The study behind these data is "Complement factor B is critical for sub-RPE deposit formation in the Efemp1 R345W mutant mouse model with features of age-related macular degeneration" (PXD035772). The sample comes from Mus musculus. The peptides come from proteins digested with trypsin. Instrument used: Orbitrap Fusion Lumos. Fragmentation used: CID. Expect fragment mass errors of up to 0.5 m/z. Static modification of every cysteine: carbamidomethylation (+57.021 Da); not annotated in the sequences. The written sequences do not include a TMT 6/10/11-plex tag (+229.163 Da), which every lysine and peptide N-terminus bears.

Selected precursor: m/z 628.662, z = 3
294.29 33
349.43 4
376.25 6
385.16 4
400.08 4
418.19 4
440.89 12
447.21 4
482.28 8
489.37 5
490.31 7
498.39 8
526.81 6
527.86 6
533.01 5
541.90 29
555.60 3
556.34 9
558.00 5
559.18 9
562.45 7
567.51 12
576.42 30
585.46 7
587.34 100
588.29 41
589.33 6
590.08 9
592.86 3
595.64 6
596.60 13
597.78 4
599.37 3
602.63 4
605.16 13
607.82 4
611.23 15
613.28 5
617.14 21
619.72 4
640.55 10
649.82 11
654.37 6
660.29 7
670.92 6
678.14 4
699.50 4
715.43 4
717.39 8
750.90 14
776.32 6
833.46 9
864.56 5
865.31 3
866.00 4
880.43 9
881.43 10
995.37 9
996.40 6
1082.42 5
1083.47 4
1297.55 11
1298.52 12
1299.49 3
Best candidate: DITTGYDSSQPNK (firm)
Molecular formula: C75[13C]8H132N18[15N]2O29
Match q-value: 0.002
From protein: Glucose 1,6-bisphosphate synthase (Pgm2l1, Q8CAA7)
Taxon: Mus musculus
Stretches of unproven order: D1-T3
Peaks accounted for: 294.29 is y3++, 376.25 is y1, 440.89 is b6++, 490.31 is y2, 498.39 is b7++, 541.90 is b8++, 559.18 is b3, 576.42 is b9-H2O++, 587.34 is y3, 588.29 is y3 iso1, 640.55 is b10-H2O++, 660.29 is b4, 715.43 is y4, 717.39 is b5, 880.43 is b6, 995.37 is b7, 996.40 is b7 iso1, 1082.42 is b8, 1297.55 is b10